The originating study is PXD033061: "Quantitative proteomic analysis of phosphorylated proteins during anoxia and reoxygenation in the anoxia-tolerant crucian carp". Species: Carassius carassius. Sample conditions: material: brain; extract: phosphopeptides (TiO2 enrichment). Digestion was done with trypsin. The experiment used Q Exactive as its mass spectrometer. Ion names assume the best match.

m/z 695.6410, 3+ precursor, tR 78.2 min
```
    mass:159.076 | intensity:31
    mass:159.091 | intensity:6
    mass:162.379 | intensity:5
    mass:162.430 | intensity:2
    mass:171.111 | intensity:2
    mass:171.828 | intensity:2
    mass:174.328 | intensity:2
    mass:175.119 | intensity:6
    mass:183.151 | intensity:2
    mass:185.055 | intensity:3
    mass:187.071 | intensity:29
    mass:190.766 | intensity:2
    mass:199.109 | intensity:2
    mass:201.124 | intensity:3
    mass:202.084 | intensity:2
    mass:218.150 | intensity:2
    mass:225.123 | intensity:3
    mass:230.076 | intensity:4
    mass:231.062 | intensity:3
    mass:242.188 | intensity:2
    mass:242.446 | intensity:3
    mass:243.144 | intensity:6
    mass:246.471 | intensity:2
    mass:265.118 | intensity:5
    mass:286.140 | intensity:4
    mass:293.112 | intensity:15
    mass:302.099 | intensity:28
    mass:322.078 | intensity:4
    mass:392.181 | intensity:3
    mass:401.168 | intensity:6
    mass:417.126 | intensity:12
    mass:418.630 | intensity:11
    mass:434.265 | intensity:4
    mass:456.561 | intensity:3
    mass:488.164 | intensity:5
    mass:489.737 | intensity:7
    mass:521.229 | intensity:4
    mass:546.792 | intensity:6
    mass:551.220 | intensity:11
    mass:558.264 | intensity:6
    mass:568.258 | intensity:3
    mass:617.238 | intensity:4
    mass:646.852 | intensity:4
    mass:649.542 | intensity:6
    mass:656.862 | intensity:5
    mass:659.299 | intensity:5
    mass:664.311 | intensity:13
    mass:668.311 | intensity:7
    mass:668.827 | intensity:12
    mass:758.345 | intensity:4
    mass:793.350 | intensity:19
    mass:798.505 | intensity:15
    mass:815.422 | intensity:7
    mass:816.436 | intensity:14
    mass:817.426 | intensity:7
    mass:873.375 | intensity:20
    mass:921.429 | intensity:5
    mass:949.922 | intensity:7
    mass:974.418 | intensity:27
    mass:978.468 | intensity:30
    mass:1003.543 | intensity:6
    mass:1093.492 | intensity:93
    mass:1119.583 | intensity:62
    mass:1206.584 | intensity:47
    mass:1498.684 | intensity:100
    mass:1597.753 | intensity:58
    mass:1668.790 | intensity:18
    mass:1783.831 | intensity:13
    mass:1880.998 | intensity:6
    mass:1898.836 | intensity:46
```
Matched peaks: 175.119 [y(1)], 551.220 [y(4)], 664.311 [y(5)], 793.350 [y(6)], 978.468 [y(8)], 489.737 [y(8) 2+], 1093.492 [y(9)], 1206.584 [y(10)], 668.311 [y(11) 2+], 1498.684 [y(12)], 1597.753 [y(13)], 1668.790 [y(14)], 1783.831 [y(15)], 1898.836 [y(16)], 949.922 [y(16) 2+], 187.071 [b(2)], 302.099 [b(3)], 417.126 [b(4)], 488.164 [b(5)], 974.418 [b(9)-H2O], 159.076 [a(2)], 171.111 [internal-AV], 231.062 [internal-DD], 265.118 [internal-YE-CO], 286.140 [internal-DAV], 293.112 [internal-YE], 392.181 [internal-VYE], 401.168 [internal-DDAV]
Best hit: DADDAVYELN[Deamidated]GKELC[Carbamidomethyl]SER
Estimated confidence: high
Elemental formula: C85H133N23O36S | Theoretical neutral mass: 2083.9004 Da | Mass error: +0.4 ppm | Explained intensity: 70% | Cleavages seen: 13 of 17 | Order not fixed by the main ion series: D1-A2, G11-K12, C15-E17